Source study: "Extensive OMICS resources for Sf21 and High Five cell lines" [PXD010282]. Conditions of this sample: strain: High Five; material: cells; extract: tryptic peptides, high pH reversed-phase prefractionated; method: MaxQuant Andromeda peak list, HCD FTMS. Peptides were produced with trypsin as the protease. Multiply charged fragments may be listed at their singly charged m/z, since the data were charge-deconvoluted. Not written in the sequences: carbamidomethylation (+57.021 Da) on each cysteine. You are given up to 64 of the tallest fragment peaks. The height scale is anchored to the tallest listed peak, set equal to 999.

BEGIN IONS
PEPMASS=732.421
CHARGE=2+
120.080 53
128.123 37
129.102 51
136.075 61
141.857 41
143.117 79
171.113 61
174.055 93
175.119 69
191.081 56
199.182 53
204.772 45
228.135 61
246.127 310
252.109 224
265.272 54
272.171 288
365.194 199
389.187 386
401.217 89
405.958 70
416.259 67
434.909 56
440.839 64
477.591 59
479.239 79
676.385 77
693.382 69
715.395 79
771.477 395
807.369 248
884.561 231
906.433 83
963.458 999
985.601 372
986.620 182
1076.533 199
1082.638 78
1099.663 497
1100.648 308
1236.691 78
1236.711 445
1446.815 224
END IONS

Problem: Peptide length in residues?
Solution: 13 residues.

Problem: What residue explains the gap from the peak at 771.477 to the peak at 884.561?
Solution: The gap is 113.084, which matches leucine or isoleucine (L/I), residue mass 113.084.

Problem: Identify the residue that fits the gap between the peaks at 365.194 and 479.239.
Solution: Observed 114.045, residue mass 114.043, matched to asparagine (N).

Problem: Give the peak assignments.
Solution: 1099.663 -> y10+ | 1236.711 -> y11+ | 771.477 -> y7+ | 985.601 -> y9+ | 884.561 -> y8+ | 365.194 -> b3+ | 479.239 -> b4+ | 1082.638 -> y10-NH3+ | 693.382 -> b6+ | 175.119 -> y1+ | 416.259 -> y4+ | 228.135 -> b2+

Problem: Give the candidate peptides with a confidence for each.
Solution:
* LNHNTIIEIAGLR (confidence 0.99)